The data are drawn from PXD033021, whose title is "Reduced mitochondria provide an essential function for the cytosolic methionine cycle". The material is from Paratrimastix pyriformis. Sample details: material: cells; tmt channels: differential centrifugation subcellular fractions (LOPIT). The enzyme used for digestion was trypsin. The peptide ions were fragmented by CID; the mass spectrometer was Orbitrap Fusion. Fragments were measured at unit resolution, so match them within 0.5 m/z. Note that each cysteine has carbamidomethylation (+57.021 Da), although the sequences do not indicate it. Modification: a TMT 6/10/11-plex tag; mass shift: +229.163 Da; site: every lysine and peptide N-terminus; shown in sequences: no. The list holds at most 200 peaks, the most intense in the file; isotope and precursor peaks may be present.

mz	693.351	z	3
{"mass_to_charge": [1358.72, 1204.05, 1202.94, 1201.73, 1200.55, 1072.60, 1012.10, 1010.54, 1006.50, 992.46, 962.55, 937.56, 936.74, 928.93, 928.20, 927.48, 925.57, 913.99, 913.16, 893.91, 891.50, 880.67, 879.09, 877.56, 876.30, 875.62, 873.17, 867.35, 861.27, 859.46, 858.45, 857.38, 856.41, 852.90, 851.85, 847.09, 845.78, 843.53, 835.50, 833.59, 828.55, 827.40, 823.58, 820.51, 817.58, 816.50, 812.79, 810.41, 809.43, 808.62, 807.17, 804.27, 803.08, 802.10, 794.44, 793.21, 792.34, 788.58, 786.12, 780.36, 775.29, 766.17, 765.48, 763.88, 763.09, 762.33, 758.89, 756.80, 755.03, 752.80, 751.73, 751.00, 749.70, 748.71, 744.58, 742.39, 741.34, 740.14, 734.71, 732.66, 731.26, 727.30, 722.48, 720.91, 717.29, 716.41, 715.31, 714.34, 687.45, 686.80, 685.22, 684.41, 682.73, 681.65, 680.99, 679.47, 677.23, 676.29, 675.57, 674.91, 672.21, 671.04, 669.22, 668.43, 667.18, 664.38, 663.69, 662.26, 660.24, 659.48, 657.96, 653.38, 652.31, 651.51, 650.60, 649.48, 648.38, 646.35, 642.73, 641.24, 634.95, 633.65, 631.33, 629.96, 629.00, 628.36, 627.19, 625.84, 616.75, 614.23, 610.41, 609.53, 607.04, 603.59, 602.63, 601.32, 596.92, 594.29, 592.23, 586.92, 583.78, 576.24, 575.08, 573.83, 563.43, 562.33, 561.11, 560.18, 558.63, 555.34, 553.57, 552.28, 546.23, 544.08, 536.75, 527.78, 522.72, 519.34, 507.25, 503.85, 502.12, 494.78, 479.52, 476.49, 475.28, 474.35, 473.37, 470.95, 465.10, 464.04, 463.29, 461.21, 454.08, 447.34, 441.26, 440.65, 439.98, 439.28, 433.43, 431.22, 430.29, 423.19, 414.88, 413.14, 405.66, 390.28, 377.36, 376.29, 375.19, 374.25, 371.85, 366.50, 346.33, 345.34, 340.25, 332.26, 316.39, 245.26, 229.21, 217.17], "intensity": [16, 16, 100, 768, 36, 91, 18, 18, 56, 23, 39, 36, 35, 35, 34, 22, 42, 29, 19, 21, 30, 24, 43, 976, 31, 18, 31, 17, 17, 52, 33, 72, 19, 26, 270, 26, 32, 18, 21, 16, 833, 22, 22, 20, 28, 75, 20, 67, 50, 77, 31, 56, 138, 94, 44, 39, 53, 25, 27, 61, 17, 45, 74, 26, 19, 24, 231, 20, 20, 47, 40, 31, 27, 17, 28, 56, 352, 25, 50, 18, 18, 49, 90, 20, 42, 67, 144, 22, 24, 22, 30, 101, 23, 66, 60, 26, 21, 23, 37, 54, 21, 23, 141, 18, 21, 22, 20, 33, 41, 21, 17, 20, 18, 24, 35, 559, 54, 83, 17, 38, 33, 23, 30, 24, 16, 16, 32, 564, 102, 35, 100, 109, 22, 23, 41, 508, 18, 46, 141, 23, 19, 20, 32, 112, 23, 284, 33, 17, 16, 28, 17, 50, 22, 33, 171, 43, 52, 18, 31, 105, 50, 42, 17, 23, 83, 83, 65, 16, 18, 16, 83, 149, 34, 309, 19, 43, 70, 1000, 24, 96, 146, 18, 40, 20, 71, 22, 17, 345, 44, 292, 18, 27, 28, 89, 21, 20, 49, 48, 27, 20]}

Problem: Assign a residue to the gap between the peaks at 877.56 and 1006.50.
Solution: The separation is 128.94, consistent with glutamate (E) at residue mass 129.04.

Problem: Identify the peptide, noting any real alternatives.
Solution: DPPAMSPFEPMSDAK - 99%

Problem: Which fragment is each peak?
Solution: 345.34 b1, 376.29 y1, 377.36 y1 iso1, 439.28 y6(2+), 447.34 y2, 463.29 b7(2+), 503.85 y7(2+), 536.75 b8(2+), 562.33 y3, 563.43 y3 iso1, 592.23 b9-H2O(2+) or b4-H2O, 601.32 b9(2+), 625.84 y9(2+), 649.48 y4, 650.60 y4 iso1, 669.22 y10(2+), 715.31 b11(2+), 741.34 b5, 742.39 b5 iso1, 758.89 b12(2+), 828.55 b6, 851.85 b14(2+), 877.56 y6, 925.57 b7, 1006.50 y7, 1072.60 b8, 1201.73 b9

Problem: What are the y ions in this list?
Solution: y1, y2, y3, y4, y6, y7, y9 and y10.

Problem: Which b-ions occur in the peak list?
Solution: b1, b5, b6, b7, b8, b9, b11, b12 and b14.

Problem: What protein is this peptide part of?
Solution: ornithine decarboxylase (PAPYR_3205, A0ABQ8UN30), residues 345 to 359.

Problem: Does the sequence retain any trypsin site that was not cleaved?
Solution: None were missed.